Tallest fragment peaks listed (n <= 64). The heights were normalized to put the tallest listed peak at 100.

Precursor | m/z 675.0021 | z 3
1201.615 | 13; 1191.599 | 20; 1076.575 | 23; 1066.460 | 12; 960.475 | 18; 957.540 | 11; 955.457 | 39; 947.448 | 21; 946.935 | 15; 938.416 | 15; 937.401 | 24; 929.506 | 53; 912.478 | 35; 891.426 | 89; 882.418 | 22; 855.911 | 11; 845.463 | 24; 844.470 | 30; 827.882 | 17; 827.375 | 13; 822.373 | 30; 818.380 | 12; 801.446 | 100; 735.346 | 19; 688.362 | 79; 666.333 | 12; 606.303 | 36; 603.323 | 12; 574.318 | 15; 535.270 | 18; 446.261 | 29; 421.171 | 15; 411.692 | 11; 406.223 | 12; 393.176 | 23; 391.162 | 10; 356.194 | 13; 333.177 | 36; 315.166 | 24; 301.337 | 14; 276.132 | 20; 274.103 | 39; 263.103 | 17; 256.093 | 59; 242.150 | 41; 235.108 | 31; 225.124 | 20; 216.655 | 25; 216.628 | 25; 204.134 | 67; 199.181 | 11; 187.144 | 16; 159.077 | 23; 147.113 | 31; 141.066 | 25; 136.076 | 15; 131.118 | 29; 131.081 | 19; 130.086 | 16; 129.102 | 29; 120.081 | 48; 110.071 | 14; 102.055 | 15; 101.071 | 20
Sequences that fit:
#1 IQALRFDIEDSEAECRK: 0.99
Formula: C85H139N25O30S | Monoisotopic mass: 2021.9840 Da | Matched intensity: 36% | Backbone bonds with an ion: 12 of 16 | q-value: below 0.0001 | Species: Mus musculus | Neutral mass: 2021.984 Da
Fragment assignments:
mz,ion
101.071,imm Q
102.055,imm E
120.081,imm F
129.102,y1-H2O
130.086,y1-NH3
147.113,y1
225.124,b2-NH3
242.150,b2
406.223,y3
411.692,y7++
535.270,y4
606.303,y5
735.346,y6
822.373,y7
844.470,b7
855.911,y14++
882.418,y15-H2O++
891.426,y15++
937.401,y8
946.935,y16-NH3++
955.457,y16++
957.540,b8
1066.460,y9
1201.615,b10

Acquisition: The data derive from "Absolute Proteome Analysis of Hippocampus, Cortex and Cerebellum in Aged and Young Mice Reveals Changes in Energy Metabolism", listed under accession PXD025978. This one is from Mus musculus. Experimental condition: strain: C57BL/10J; extract: SDS lysate, MED FASP LysC and trypsin digest. Digestion was done with trypsin. Spectra were recorded on Q Exactive HF using HCD fragmentation.